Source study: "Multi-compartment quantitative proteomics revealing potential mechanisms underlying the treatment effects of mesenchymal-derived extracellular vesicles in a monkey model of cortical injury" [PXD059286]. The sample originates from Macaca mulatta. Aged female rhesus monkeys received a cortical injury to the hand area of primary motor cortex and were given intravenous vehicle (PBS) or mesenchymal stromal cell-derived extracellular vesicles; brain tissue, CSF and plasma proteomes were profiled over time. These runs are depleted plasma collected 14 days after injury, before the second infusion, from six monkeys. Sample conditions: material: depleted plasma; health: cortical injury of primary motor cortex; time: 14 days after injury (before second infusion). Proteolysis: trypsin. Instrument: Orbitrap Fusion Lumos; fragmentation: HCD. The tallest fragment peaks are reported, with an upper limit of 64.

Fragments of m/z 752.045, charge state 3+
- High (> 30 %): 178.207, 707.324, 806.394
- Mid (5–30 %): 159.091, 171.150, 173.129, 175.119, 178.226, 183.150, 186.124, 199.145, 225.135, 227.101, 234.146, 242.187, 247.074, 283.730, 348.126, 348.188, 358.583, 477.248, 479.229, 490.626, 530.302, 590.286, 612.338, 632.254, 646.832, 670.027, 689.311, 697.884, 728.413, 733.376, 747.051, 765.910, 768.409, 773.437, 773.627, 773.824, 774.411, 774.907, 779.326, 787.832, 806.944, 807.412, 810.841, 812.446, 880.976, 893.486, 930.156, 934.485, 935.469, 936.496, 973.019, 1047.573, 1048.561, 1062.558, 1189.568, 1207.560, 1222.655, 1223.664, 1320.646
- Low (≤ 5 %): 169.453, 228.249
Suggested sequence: MDTFHFKNSVIKVPMMNSK, confident
Mods: none
Intensity explained: 41%
Cleavages seen: 11 of 18
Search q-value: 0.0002
Precursor neutral mass: 2253.113 Da
Stretches of unproven order: M1-D2, F4-H5, K7-V10, P14-M15, S18-K19
Annotation: 707.324: y6+, 806.394: y7+, 934.485: y8+, 774.907: b13++ M+1, 774.411: b13++, 1207.560: b10+, 689.311: y6-H2O+, 1320.646: b11+, 1047.573: y9+, 632.254: b5+, 348.188: y3+, 479.229: y4+, 1189.568: b10-H2O+, 477.248: internal-FKNS, 779.326: b6+, 348.126: b3+, 670.027: y17+++, 247.074: b2+, 234.146: y2+